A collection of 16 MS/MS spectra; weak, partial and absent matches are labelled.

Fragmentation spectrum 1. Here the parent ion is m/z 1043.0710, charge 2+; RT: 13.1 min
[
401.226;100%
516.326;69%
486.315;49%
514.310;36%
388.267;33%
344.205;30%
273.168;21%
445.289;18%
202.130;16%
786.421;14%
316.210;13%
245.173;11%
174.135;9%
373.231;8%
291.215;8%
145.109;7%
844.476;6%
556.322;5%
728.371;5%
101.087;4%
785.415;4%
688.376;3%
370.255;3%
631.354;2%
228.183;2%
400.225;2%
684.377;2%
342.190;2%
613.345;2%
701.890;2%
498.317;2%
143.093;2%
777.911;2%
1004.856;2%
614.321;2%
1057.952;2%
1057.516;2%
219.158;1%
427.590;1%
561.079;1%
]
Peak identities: y1 (291.215), y2 (388.267), y3 (445.289), y4 (516.326), y5 (631.354), y6 (688.376), y7 (844.476), y13^2+ (786.421), b1 (202.130), b2 (273.168), b3 (344.205), b4 (401.226), b5 (514.310), b7 (684.377), b14^2+ (785.415), y2-18 (370.255), y4-18 (498.317), y5-18 (613.345), y5-17 (614.321), y13-17^2+ (777.911), a1 (174.135), a2 (245.173), a3 (316.210), a4 (373.231), a5 (486.315), int P[Oxidation]GP[Oxidation]K[iTRAQ4plex] (556.322), int P[Oxidation]GP[Oxidation]K[iTRAQ4plex]GD (728.371), intact tag (145.109)
Best hit: [iTRAQ4plex]-GAAGLP[Oxidation]GP[Oxidation]K[iTRAQ4plex]GDRGDAGPK[iTRAQ4plex] (confidence 75%)
Precursor neutral mass: 2084.127 Da

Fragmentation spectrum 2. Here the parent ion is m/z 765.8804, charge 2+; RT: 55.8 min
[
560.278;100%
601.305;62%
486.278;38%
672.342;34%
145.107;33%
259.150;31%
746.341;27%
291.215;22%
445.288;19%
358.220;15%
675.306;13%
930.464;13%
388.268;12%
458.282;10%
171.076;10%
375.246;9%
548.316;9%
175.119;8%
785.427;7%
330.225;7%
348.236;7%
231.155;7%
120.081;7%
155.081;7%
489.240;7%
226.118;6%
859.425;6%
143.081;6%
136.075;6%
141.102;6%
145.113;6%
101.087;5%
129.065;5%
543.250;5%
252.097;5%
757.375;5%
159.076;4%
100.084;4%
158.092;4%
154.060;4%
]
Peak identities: y1 (175.119), y3 (489.240), y4 (560.278), y5 (675.306), y6 (746.341), y7 (859.425), y8 (930.464), b1 (259.150), b2 (358.220), b3 (486.278), b4 (601.305), b5 (672.342), b6 (785.427), y1-17 (158.092), y4-17 (543.250), a1 (231.155), a2 (330.225), a3 (458.282), p-17^2+ (757.375)
Best hit: [iTRAQ4plex]-NVQDAIADAE[Carbamidomethyl]QR (confidence 75%)
Precursor neutral mass: 1529.746 Da

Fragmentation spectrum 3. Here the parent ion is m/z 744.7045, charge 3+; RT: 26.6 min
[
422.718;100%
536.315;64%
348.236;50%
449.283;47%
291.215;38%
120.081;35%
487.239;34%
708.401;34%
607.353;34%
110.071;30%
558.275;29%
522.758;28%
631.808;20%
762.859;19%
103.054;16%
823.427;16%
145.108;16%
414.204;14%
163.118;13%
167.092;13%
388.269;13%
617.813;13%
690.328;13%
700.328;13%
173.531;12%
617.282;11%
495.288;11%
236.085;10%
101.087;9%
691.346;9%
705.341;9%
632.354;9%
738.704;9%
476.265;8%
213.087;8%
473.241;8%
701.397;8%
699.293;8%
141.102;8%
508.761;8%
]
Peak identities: y1 (291.215), y2 (348.236), y3 (449.283), y4 (536.315), y5 (607.353), y6 (708.401), y7 (823.427), b2 (495.288), b3 (632.354), b5^2+ (422.718), b6^2+ (487.239), b7^2+ (522.758), b8^2+ (558.275), b9^2+ (631.808), b10^2+ (705.341), b11^2+ (762.859), b5-17^2+ (414.204), p-18^3+ (738.704), int PD (213.087), immonium H (110.071), immonium F (120.081), intact tag (145.108)
Best hit: [iTRAQ4plex]-H[Carbamidomethyl]RHPDEAAFFDTASTGK[iTRAQ4plex] (confidence 65%) or [iTRAQ4plex]-HRH[Carbamidomethyl]PDEAAFFDTASTGK[iTRAQ4plex] (confidence 5%)
The fragments leave the site open.
Precursor neutral mass: 2231.092 Da

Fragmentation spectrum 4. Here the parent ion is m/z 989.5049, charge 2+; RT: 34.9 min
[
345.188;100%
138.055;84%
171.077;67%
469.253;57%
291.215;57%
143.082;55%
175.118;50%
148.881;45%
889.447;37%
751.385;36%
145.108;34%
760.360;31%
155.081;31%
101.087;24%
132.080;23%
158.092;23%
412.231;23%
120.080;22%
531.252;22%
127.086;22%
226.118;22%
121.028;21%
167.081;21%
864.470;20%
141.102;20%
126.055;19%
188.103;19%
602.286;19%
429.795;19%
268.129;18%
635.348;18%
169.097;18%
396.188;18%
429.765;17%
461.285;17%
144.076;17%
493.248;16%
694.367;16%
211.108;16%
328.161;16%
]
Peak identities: y1 (175.118), y3 (345.188), y5 (531.252), y6 (602.286), y8 (760.360), b3 (412.231), b4 (469.253), b6 (694.367), b7 (751.385), b8 (864.470), y1-17 (158.092), y3-17 (328.161), int PP[Oxidation]G (268.129), int P[Oxidation]GPQ (396.188), intact tag (145.108)
Best hit: [iTRAQ4plex]-GPP[Oxidation]GPQGLP[Oxidation]GLAGTAGEP[Oxidation]GR (confidence 70%)
Precursor neutral mass: 1976.995 Da

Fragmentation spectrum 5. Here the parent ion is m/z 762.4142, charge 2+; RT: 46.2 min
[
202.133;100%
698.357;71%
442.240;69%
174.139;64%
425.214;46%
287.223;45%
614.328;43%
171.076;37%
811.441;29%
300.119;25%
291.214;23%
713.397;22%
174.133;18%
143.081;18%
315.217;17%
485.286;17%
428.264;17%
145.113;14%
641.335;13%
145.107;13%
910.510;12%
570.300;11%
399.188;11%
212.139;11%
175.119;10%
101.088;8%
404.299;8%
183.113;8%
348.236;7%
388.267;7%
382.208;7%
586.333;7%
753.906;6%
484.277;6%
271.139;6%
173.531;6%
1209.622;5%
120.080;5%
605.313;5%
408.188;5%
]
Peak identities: y1 (175.119), y4 (442.240), y5 (570.300), y6 (641.335), y7 (698.357), y8 (811.441), y9 (910.510), y12 (1209.622), y12^2+ (605.313), b1 (202.133), b2 (315.217), b3 (428.264), b4 (485.286), b5 (614.328), b6 (713.397), y4-17 (425.214), a1 (174.139), a2 (287.223), a5 (586.333), p-17^2+ (753.906), int P[Oxidation]G-28 (143.081), int P[Oxidation]G (171.076), int P[Oxidation]GE (300.119), int P[Oxidation]GEV (399.188)
Best hit: [iTRAQ4plex]-GLP[Oxidation]GEVLGAQP[Oxidation]GPR (confidence 45%) or [iTRAQ4plex]-GLP[Oxidation]GEVLGAQPGP[Oxidation]R (confidence 30%)
The fragments leave the site open.
Precursor neutral mass: 1522.814 Da

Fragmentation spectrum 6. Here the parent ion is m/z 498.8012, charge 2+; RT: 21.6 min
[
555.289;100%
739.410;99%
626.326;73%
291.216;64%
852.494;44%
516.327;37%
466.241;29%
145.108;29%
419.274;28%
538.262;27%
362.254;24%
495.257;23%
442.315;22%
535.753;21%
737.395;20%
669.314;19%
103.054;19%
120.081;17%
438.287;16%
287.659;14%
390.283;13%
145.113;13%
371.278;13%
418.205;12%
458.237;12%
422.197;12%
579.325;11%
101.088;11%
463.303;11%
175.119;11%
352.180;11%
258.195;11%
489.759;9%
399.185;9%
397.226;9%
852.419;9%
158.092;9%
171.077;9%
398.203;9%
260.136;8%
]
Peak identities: y1 (175.119), y3 (458.237), y4 (555.289), y5 (626.326), y6 (739.410), b1 (258.195), b2 (371.278), b3 (442.315), y1-17 (158.092), y4-17 (538.262), intact tag (145.108)
Best hit: [iTRAQ4plex]-IIAPPE[Carbamidomethyl]R (confidence 70%)
Precursor neutral mass: 995.588 Da

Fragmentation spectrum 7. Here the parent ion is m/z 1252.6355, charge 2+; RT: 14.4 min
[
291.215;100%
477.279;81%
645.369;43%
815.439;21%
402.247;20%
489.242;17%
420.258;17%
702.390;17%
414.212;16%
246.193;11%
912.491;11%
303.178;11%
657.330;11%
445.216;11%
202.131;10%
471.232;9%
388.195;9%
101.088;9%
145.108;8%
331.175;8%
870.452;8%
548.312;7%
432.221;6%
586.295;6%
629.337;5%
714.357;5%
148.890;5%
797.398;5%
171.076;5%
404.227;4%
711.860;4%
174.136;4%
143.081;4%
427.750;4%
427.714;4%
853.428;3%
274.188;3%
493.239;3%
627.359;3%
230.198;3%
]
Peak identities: y1 (291.215), y2 (420.258), y3 (477.279), y4 (548.312), y5 (645.369), y6 (702.390), y7 (815.439), y8 (912.491), b1 (202.131), b2 (331.175), b3 (432.221), b4 (489.242), b5 (586.295), b6 (657.330), b7 (714.357), b8 (870.452), b14^2+ (711.860), y1-17 (274.188), y2-18 (402.247), y5-18 (627.359), b3-18 (414.212), b4-18 (471.232), b8-17 (853.428), a1 (174.136), a2 (303.178), a3 (404.227), a6 (629.337), int P[Oxidation]G-28 (143.081), int P[Oxidation]G (171.076), int PP[Oxidation]GPAG (493.239), intact tag (145.108)
Best hit: [iTRAQ4plex]-GETGPAGRP[Oxidation]GEVGPP[Oxidation]GPP[Oxidation]GPAGEK[iTRAQ4plex] (confidence 70%)
Precursor neutral mass: 2503.256 Da

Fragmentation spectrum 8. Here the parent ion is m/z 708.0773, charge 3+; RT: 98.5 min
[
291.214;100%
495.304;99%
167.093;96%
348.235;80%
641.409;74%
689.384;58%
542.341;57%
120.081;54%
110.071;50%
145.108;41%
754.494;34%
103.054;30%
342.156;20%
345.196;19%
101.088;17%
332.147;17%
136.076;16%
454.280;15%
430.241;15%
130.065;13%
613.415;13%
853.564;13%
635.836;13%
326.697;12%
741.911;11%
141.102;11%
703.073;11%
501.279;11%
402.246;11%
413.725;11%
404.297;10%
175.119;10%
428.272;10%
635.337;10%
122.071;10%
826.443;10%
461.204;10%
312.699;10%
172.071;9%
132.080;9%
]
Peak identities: y1 (291.214), y2 (348.235), y3 (495.304), y4 (689.384), y4^2+ (345.196), y5 (826.443), y5^2+ (413.725), y9^2+ (635.337), b4 (542.341), b5 (641.409), b6 (754.494), b7 (853.564), a5 (613.415), int GN (172.071), int HH[Carbamidomethyl] (332.147), int H[Carbamidomethyl]F (342.156), immonium H (110.071), immonium F (120.081), intact tag (145.108), y9^2+ isotope (635.836)
Best hit: [iTRAQ4plex]-LLGNVLVC[Carbamidomethyl]VLAHH[Carbamidomethyl]FGK[iTRAQ4plex] (confidence 90%)
Molecular formula: C92[13C]6H160N26[15N]2O22S | Precursor mass error: -1.1 ppm | Cleavages seen: 9 of 15 | Precursor neutral mass: 2121.210 Da

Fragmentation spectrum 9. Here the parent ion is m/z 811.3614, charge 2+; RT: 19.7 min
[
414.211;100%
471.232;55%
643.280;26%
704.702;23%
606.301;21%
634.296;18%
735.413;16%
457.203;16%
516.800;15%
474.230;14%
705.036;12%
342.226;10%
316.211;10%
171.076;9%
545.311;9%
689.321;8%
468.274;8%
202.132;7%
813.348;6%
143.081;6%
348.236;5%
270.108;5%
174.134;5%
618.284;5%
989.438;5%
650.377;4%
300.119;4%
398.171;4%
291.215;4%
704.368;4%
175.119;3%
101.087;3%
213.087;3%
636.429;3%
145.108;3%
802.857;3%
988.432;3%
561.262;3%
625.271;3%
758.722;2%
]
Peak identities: y1 (175.119), y4 (474.230), y5 (561.262), y6 (618.284), y7 (689.321), y10 (988.432), b1 (202.132), b3 (414.211), b4 (471.232), b5 (634.296), y4-17 (457.203), a1 (174.134), a5 (606.301), p-17^2+ (802.857), int P[Oxidation]G-28 (143.081), int P[Oxidation]G (171.076), int PD (213.087), int PDG (270.108), int P[Oxidation]GE (300.119), intact tag (145.108)
Best hit: [iTRAQ4plex]-GPDGYP[Oxidation]GEAGSP[Oxidation]GER (confidence 70%)
Precursor neutral mass: 1620.708 Da

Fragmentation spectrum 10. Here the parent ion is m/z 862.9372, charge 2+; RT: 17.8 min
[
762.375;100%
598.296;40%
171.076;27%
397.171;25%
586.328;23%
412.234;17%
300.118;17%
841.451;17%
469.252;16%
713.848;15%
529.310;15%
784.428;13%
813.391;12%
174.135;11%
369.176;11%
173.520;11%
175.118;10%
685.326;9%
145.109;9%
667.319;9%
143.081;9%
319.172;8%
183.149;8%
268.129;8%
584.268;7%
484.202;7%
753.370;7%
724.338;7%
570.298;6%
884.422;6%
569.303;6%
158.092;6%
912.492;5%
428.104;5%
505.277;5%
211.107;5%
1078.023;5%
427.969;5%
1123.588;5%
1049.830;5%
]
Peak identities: y1 (175.118), y3 (319.172), y5 (529.310), y6 (586.328), y8 (784.428), y9 (841.451), y10 (912.492), y16^2+ (713.848), y17^2+ (762.375), b3 (412.234), b4 (469.252), b5 (598.296), b6 (685.326), b8 (813.391), b9 (884.422), y1-17 (158.092), y6-17 (569.303), y17-18^2+ (753.370), b6-18 (667.319), b7-18 (724.338), a1 (174.135), a5 (570.298), int AA (143.081), int P[Oxidation]G (171.076), int PP[Oxidation] (211.107), int PP[Oxidation]G (268.129), int P[Oxidation]GE (300.118), int PP[Oxidation]GE (397.171), int PP[Oxidation]GES (484.202), intact tag (145.109)
Best hit: [iTRAQ4plex]-GPP[Oxidation]GESGAAGPTGPIGSR (confidence 75%)
Precursor neutral mass: 1723.860 Da

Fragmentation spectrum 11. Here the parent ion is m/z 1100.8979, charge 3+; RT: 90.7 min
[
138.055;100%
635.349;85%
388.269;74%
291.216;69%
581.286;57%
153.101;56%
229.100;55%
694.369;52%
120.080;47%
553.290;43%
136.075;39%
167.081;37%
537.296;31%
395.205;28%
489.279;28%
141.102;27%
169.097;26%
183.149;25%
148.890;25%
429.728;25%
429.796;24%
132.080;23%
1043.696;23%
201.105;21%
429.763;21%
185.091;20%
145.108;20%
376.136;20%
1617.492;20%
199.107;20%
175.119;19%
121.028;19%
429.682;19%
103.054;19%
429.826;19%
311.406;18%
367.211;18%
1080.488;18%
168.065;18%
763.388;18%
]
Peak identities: y1 (175.119), y5 (635.349), b2 (395.205), b3 (581.286), b4 (694.369), b5-18 (763.388), a2 (367.211), a3 (553.290), int PM[Oxidation]M (376.136), immonium Y (136.075), intact tag (145.108)
Best hit: [iTRAQ4plex]-SYWLSTTAPLPM[Oxidation]MPVAEDEIK[iTRAQ4plex]PYISR as its M+1 isotope (confidence 20%) or [iTRAQ4plex]-SYWLSTTAPLPMM[Oxidation]PVAEDEIK[iTRAQ4plex]PYISR as its M+1 isotope (confidence 15%) or [iTRAQ4plex]-SYWLSTTAPLPMMP[Oxidation]VAEDEIK[iTRAQ4plex]PYISR as its M+1 isotope (confidence 10%) or [iTRAQ4plex]-SYWLSTTAP[Oxidation]LPMMPVAEDEIK[iTRAQ4plex]PYISR as its M+1 isotope (confidence 5%)
The fragments leave the site open.
Precursor neutral mass: 3299.672 Da (M+1 peak)

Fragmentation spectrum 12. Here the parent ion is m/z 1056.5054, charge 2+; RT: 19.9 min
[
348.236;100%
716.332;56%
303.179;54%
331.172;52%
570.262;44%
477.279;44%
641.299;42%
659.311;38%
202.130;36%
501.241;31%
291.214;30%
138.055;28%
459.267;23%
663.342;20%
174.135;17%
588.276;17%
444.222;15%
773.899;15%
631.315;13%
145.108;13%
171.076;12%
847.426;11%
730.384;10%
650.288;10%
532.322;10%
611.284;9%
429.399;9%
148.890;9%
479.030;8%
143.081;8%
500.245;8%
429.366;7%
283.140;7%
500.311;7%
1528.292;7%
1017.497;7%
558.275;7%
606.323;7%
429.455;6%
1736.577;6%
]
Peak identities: y1 (291.214), y2 (348.236), y3 (477.279), y4 (606.323), y5 (663.342), y7 (847.426), y9 (1017.497), b1 (202.130), b2 (331.172), b3 (444.222), b4 (501.241), b5 (588.276), b6 (659.311), b7 (716.332), y3-18 (459.267), b5-18 (570.262), b6-18 (641.299), a1 (174.135), a2 (303.179), a6 (631.315), int P[Oxidation]G-28 (143.081), int P[Oxidation]G (171.076), int GPQ (283.140), intact tag (145.108)
Best hit: [iTRAQ4plex]-GEP[Oxidation]GSAGPQGPP[Oxidation]GPSGEEGK[iTRAQ4plex] (confidence 75%)
Precursor neutral mass: 2110.996 Da

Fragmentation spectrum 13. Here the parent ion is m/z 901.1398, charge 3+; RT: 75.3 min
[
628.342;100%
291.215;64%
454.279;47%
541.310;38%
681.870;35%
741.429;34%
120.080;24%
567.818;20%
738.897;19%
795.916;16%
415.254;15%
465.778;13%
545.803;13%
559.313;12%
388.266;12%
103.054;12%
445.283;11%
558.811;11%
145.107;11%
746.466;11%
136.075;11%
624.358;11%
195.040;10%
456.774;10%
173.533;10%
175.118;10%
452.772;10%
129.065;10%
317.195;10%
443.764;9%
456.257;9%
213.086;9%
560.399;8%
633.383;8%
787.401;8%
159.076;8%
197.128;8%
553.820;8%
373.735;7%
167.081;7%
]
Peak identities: y1 (291.215), y2 (454.279), y3 (541.310), y4 (628.342), y5 (741.429), b3 (633.383), b3^2+ (317.195), b4 (746.466), b4^2+ (373.735), b7^2+ (567.818), b8^2+ (624.358), b9^2+ (681.870), b10^2+ (738.897), b11^2+ (795.916), b5-18^2+ (415.254), b6-18^2+ (465.778), b7-18^2+ (558.811), b11-17^2+ (787.401), immonium Y (136.075), b7-18^2+ isotope (559.313)
Best hit: [iTRAQ4plex]-SK[iTRAQ4plex]ELTTE[Carbamidomethyl]IDNNIEQISSYK[iTRAQ4plex] (confidence 60%)
Precursor neutral mass: 2700.398 Da

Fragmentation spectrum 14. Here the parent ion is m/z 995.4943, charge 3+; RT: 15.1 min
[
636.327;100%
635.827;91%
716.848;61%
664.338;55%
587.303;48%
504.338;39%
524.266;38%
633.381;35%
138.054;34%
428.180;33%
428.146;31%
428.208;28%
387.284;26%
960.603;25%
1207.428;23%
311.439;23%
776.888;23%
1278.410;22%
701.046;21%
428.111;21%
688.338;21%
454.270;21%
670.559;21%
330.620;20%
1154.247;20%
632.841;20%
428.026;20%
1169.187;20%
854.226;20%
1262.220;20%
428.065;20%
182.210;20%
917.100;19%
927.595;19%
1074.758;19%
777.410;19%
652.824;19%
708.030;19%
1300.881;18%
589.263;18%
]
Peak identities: y3 (504.338), y4 (633.381), y10^2+ (587.303), y11^2+ (635.827), y12^2+ (664.338), y14^2+ (776.888), b5 (589.263), b8^2+ (524.266), b11^2+ (652.824), b12^2+ (688.338), b13^2+ (716.848), y11^2+ isotope (636.327)
Best hit: [iTRAQ4plex]-GESGNK[iTRAQ4plex]GEP[Oxidation]GSAGPQGPP[Oxidation]GPSGEEGK[iTRAQ4plex]R (confidence 35%)
Precursor neutral mass: 2983.461 Da

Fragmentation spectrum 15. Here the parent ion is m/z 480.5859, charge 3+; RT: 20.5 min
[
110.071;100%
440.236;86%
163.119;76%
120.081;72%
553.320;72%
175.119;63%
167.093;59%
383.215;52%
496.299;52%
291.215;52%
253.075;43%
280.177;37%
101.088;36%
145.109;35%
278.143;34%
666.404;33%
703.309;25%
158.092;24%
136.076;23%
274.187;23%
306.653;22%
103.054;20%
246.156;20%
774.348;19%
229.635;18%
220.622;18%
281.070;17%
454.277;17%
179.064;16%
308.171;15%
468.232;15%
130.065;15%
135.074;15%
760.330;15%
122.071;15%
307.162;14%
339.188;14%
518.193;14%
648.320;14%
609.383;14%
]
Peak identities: y1 (175.119), y2 (246.156), y3 (383.215), y4 (496.299), y5 (609.383), b1 (339.188), b4 (703.309), b5 (760.330), y1-17 (158.092), immonium H (110.071), immonium F (120.081), intact tag (145.109)
Best hit: [iTRAQ4plex]-H[Carbamidomethyl]FC[Carbamidomethyl]GGALIHAR (confidence 55%) or [iTRAQ4plex]-HFC[Carbamidomethyl]GGALIH[Carbamidomethyl]AR (confidence 20%)
The fragments leave the site open.
Precursor neutral mass: 1438.736 Da

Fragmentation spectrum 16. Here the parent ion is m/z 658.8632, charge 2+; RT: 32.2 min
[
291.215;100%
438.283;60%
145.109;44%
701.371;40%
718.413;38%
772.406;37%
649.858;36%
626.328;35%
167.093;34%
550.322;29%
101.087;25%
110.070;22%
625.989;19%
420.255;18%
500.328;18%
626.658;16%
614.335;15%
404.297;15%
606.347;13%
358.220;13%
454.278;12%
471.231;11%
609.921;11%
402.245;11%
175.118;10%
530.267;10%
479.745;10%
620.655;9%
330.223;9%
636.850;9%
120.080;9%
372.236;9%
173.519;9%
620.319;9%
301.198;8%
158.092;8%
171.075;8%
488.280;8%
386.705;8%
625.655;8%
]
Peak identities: y1 (291.215), y2 (420.255), y3 (614.335), y4 (701.371), y5 (772.406), y5^2+ (386.705), y6^2+ (479.745), y7^2+ (530.267), y2-18 (402.245), y6-17^2+ (471.231), p-18^2+ (649.858), immonium H (110.070), intact tag (145.109)
Best hit: [iTRAQ4plex]-LTWASH[Carbamidomethyl]EK[iTRAQ4plex] (confidence 75%)
Precursor neutral mass: 1315.712 Da

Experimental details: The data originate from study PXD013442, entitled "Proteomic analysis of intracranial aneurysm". The sample originates from Homo sapiens. Pooled tissue disrupted in liquid nitrogen, lysed in 0.5% SDS/100 mM TEAB, BCA assay; serum pooled and depleted with MARS-14 column; iTRAQ labelling; LC-MS/MS on LTQ Orbitrap. The sample: material: brain vessel tissue; groups in itraq mix: control and three intracranial aneurysm subgroups (pooled). The peptides result from digestion with trypsin. Which instrument and fragmentation? LTQ Orbitrap and HCD.